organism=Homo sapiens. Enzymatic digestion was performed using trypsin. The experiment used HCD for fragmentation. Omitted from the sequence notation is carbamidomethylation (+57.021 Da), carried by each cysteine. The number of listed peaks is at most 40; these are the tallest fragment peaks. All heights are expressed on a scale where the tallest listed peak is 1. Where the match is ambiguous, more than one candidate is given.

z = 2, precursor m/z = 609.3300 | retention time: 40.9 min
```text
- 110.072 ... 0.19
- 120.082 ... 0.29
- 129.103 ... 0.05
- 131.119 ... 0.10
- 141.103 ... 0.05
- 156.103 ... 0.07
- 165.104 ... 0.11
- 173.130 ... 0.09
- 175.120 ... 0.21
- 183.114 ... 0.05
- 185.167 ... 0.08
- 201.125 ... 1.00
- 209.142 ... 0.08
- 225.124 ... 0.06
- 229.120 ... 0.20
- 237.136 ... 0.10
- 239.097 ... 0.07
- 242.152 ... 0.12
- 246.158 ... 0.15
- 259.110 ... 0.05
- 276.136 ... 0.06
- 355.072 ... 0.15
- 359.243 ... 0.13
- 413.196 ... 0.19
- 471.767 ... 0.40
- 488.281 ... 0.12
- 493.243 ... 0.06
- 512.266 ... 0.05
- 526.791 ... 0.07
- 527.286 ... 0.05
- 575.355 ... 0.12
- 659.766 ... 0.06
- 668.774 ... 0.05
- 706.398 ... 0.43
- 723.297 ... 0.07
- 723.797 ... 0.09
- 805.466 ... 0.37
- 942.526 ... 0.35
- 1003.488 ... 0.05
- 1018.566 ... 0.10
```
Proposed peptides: {"FQHVMSITVR": "99%"}
Modified residues: none; Monoisotopic mass: 1216.6387 Da; Share of listed intensity explained: 68%; Bond coverage: 5 of 9; Protein's organism: Homo sapiens; Observed mass: 1216.645 Da; Order not fixed by the main ion series: F1-Q2, S6-V9
Fragment annotation: 175.120 = y1 +R, 575.355 = y5, 706.398 = y6 +M, 805.466 = y7 +V, 942.526 = y8 +H, 471.767 = y8^2+, 276.136 = b2 +FQ, 413.196 = b3 +H, 512.266 = b4 +V, 526.791 = y9-H2O^2+, 527.286 = y9-NH3^2+, 259.110 = b2-NH3, 173.130 = internal-SI-CO, 183.114 = internal-SI-H2O, 201.125 = internal-SI, 209.142 = internal-HV-CO, 237.136 = internal-HV, 110.072 = immonium H, 120.082 = immonium F